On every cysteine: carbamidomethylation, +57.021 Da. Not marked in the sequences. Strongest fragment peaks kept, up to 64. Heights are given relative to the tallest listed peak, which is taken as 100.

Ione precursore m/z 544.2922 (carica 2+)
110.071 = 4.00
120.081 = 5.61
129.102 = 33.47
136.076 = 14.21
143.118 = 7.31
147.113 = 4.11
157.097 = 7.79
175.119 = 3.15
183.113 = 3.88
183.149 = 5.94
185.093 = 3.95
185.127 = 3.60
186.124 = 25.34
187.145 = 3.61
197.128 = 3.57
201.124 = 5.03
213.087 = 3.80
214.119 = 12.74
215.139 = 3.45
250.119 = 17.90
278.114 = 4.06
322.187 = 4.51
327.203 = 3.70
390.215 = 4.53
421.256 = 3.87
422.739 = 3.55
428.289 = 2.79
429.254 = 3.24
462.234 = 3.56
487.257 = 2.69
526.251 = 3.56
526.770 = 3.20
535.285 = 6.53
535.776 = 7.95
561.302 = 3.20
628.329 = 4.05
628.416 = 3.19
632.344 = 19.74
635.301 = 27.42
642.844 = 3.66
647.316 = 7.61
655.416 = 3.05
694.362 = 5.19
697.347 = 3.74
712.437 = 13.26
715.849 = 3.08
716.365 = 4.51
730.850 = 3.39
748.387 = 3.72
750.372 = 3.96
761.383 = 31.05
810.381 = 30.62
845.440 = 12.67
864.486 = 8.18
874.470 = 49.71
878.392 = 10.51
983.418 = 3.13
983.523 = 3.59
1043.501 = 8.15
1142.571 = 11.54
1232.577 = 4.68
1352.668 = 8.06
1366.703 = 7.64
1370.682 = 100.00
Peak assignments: 874.47 y7 | 761.38 y6 | 186.12 a2 | 632.34 y5 | 136.08 Imm-Y | 214.12 b2 | 535.78 parent-NH3(2+) | 535.29 parent-H2O(2+) | 327.20 b3 | 185.13 y1 | 462.23 y3 | 561.30 y4
Leading candidate: NVIEAVYNR(+10) (confidence 99%)
Modified residues: a heavy SILAC label on R9 | Calculated monoisotopic mass: 1086.5697 Da | Mass error: +0.1 ppm | Intensity explained: 29% | Bond coverage: 6 of 8 | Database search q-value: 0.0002 | Taxon: Homo sapiens | Order not fixed by the main ion series: N1-V2, Y7-N8

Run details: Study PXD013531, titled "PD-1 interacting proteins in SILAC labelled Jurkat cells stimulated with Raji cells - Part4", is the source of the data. Taxon: Homo sapiens. The sample: strain: Jurkat T cells with heavy-labelled Raji B cells; material: PD-1-OST affinity-purified complexes from cell lysate; extract: Strep-Tactin affinity purification. Digestion protease: trypsin. Run on Orbitrap Fusion Lumos. Processing: isotope clusters collapsed and converted to charge 1; other peaks left as measured.